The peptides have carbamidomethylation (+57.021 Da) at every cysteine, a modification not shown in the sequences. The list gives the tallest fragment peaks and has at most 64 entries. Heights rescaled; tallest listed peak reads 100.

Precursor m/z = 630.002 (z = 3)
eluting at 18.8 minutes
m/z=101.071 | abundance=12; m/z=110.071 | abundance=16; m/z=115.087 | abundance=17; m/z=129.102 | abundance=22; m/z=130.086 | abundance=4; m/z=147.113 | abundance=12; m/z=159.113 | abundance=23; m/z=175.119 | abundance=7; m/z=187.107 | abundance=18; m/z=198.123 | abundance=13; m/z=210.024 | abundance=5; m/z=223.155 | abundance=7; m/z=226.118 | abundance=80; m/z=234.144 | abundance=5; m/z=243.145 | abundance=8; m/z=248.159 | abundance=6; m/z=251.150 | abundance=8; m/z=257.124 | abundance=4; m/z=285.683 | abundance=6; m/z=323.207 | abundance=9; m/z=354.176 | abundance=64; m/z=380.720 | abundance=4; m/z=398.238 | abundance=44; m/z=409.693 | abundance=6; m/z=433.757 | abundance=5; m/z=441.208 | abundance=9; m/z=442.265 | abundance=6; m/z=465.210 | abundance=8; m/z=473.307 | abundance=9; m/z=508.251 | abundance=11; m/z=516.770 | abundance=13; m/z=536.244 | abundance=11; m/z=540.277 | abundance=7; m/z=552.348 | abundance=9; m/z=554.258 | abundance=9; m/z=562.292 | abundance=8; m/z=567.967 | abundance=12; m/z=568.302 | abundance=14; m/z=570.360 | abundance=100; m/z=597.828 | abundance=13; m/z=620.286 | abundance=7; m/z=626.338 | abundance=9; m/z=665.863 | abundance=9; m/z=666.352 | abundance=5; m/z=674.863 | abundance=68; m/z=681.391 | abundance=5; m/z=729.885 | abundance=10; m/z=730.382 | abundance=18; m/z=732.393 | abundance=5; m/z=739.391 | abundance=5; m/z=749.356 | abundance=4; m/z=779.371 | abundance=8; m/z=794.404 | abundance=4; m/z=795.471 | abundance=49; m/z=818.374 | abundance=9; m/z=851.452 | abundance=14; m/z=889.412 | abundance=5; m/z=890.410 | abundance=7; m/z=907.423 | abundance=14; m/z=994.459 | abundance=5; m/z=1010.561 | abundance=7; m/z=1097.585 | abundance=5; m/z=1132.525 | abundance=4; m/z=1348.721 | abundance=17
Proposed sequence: VSPQQPGPSGSAPQPPKTK
ID confidence: very high, 99%
Also possible: nothing close
PTMs: none; Chemical formula: C82H134N24O27; Matched intensity: 77%; Bonds covered: 12 of 18; Order not fixed by the main ion series: V1-S2, P3-Q5, G10-S11, P13-Q14, P16-K17
Identified fragments:
m/z=101.071 | abundance=12 | label=imm. Q; m/z=110.071 | abundance=16 | label=?; m/z=115.087 | abundance=17 | label=?; m/z=129.102 | abundance=22 | label=y1-H2O; m/z=130.086 | abundance=4 | label=y1-NH3; m/z=147.113 | abundance=12 | label=y1; m/z=159.113 | abundance=23 | label=a2; m/z=175.119 | abundance=7 | label=?; m/z=187.107 | abundance=18 | label=b2; m/z=198.123 | abundance=13 | label=int PQ-CO; m/z=210.024 | abundance=5 | label=?; m/z=223.155 | abundance=7 | label=?; m/z=226.118 | abundance=80 | label=int PQ; m/z=234.144 | abundance=5 | label=?; m/z=243.145 | abundance=8 | label=?; m/z=248.159 | abundance=6 | label=y2; m/z=251.150 | abundance=8 | label=?; m/z=257.124 | abundance=4 | label=int QQ; m/z=285.683 | abundance=6 | label=y5++; m/z=323.207 | abundance=9 | label=int PPK; m/z=354.176 | abundance=64 | label=int PQQ; m/z=380.720 | abundance=4 | label=?; m/z=398.238 | abundance=44 | label=y7++; m/z=409.693 | abundance=6 | label=?; m/z=433.757 | abundance=5 | label=y8++; m/z=441.208 | abundance=9 | label=int SPQQ; m/z=442.265 | abundance=6 | label=?; m/z=465.210 | abundance=8 | label=?; m/z=473.307 | abundance=9 | label=y4; m/z=508.251 | abundance=11 | label=int PQQPG; m/z=516.770 | abundance=13 | label=?; m/z=536.244 | abundance=11 | label=?; m/z=540.277 | abundance=7 | label=b5; m/z=552.348 | abundance=9 | label=y5-H2O; m/z=554.258 | abundance=9 | label=?; m/z=562.292 | abundance=8 | label=?; m/z=567.967 | abundance=12 | label=y17+++; m/z=568.302 | abundance=14 | label=y17+++ isotope; m/z=570.360 | abundance=100 | label=y5; m/z=597.828 | abundance=13 | label=y12++; m/z=620.286 | abundance=7 | label=?; m/z=626.338 | abundance=9 | label=y13++; m/z=665.863 | abundance=9 | label=y14-H2O++; m/z=666.352 | abundance=5 | label=y14-NH3++; m/z=674.863 | abundance=68 | label=y14++; m/z=681.391 | abundance=5 | label=y6-NH3; m/z=729.885 | abundance=10 | label=y15-H2O++; m/z=730.382 | abundance=18 | label=y15-NH3++; m/z=732.393 | abundance=5 | label=?; m/z=739.391 | abundance=5 | label=?; m/z=749.356 | abundance=4 | label=?; m/z=779.371 | abundance=8 | label=?; m/z=794.404 | abundance=4 | label=y16-NH3++; m/z=795.471 | abundance=49 | label=y7; m/z=818.374 | abundance=9 | label=?; m/z=851.452 | abundance=14 | label=y17++; m/z=889.412 | abundance=5 | label=?; m/z=890.410 | abundance=7 | label=?; m/z=907.423 | abundance=14 | label=?; m/z=994.459 | abundance=5 | label=?; m/z=1010.561 | abundance=7 | label=y10; m/z=1097.585 | abundance=5 | label=y11; m/z=1132.525 | abundance=4 | label=?; m/z=1348.721 | abundance=17 | label=y14

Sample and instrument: The biological material was derived from Homo sapiens. Sample details: material: ejaculated spermatozoa. The peptides come from proteins digested with trypsin. Peptides were fragmented with HCD.